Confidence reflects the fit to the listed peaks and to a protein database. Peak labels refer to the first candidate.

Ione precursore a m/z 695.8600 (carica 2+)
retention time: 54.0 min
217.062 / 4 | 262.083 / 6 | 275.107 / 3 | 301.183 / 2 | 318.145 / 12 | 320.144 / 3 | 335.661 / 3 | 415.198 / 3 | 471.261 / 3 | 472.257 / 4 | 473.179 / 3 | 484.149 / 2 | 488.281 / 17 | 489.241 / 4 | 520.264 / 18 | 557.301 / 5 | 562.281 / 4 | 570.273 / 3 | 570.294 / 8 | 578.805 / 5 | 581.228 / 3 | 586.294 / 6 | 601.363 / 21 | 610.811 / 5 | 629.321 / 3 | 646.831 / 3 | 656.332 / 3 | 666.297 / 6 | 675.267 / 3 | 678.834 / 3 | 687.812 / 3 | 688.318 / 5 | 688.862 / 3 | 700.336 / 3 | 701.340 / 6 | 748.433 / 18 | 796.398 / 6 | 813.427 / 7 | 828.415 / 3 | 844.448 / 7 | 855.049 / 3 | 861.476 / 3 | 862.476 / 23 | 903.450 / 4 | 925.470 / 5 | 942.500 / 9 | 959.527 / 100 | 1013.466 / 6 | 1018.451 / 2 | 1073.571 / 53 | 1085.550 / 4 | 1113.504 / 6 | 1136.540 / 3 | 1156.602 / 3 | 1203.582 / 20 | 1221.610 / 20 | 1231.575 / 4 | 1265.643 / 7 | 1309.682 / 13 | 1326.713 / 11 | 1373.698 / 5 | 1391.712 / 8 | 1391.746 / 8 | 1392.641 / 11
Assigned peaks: 488.281 -> y4; 601.363 -> y5; 748.433 -> y6; 862.476 -> y7; 959.527 -> y8; 1073.571 -> y9; 610.811 -> y10++; 318.145 -> b3; 942.500 -> y8-NH3; 1156.602 -> y10-CH4SO; 1203.582 -> y10-NH3; 578.805 -> y10-CH4SO++; 1113.504 -> b10-H2O; 262.083 -> int M(ox)N; 472.257 -> int PNFL; 473.179 -> int M(ox)NPN; 489.241 -> int NFLN; 586.294 -> int PNFLN; 700.336 -> int PNFLNN
Match: AVM(ox)NPNFLNNLK
Certainty: confident
Other contenders: none found
Modifications: oxidation on M3
Calculated mass: 1389.7075 Da
Precursor error: -1.5 ppm
Bond coverage: 7 of 11
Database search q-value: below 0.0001

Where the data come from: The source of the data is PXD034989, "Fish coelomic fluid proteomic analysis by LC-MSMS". Proteolytic enzyme: trypsin. These spectra were measured on timsTOF Pro.